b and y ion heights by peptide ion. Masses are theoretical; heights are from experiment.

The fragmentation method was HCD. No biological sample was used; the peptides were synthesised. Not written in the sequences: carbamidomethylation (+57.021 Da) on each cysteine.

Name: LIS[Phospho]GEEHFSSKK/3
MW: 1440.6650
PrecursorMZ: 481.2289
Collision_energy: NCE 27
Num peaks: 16
147.113 280 y1
227.175 260 b2
275.208 20 y2
362.240 30 y3
367.203 40 y6²⁺
394.174 50 b3
423.673 50 b7²⁺
431.725 100 y7²⁺
496.246 20 y8²⁺
524.757 240 y9²⁺
596.340 160 y5
608.256 999 y10²⁺
648.287 40 b11²⁺
664.798 60 y11²⁺
733.399 60 y6
862.442 60 y7

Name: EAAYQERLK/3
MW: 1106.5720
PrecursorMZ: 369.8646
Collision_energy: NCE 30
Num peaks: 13
147.113 140 y1
201.087 20 b2
208.653 10 y3²⁺
260.197 50 y2
273.174 60 y4²⁺
337.203 230 y5²⁺
416.298 160 y3
418.735 969 y6²⁺
454.253 509 y7²⁺
489.772 60 y8²⁺
545.341 569 y4
673.399 999 y5
836.462 140 y6

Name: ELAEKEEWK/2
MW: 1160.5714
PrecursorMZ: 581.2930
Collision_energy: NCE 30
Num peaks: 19
147.113 430 y1
243.134 380 b2
314.171 100 b3
333.192 739 y2
360.190 50 y5²⁺
424.711 60 y6²⁺
443.214 40 b4
460.230 629 y7²⁺
462.235 130 y3
516.772 390 y8²⁺
571.309 30 b5
591.277 310 y4
700.351 90 b6
719.372 450 y5
829.394 240 b7
848.415 360 y6
919.452 999 y7
1015.473 70 b8
1032.536 40 y8

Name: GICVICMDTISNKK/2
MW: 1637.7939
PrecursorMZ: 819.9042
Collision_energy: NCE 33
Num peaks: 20
147.113 141 y1
171.113 153 b2
275.208 47 y2
331.143 999 b3
389.251 118 y3
430.212 400 b4
476.283 364 y4
543.296 94 b5
548.760 47 y9²⁺
589.367 94 y5
605.302 82 y10²⁺
654.836 24 y11²⁺
690.414 247 y6
734.852 247 y12²⁺
791.393 35 y13²⁺
805.441 200 y7
936.482 259 y8
1096.513 928 y9
1209.597 694 y10
1308.665 212 y11

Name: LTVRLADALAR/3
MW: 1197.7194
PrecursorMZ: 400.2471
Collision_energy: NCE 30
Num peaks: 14
175.119 100 y1
215.139 80 b2
246.156 70 y2
359.240 60 y3
430.277 190 y4
443.267 40 y8²⁺
470.309 40 b4
492.801 539 y9²⁺
543.325 999 y10²⁺
545.304 80 y5
616.341 40 y6
729.425 60 y7
769.457 40 b7
840.494 40 b8

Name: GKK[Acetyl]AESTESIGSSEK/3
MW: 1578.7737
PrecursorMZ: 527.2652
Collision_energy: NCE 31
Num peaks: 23
147.113 80 y1
186.124 30 b2
276.155 50 y2
278.658 10 b5²⁺
310.666 40 y6²⁺
354.182 10 y7²⁺
356.229 40 b3
363.187 100 y3
372.698 10 b7²⁺
427.266 50 b4
437.219 30 b8²⁺
450.219 100 y4
480.735 10 b9²⁺
507.241 999 y5
556.309 130 b5
620.325 250 y6
643.341 80 b6
707.357 569 y7
744.389 90 b7
836.400 170 y8
873.431 60 b8
937.447 30 y9
960.463 100 b9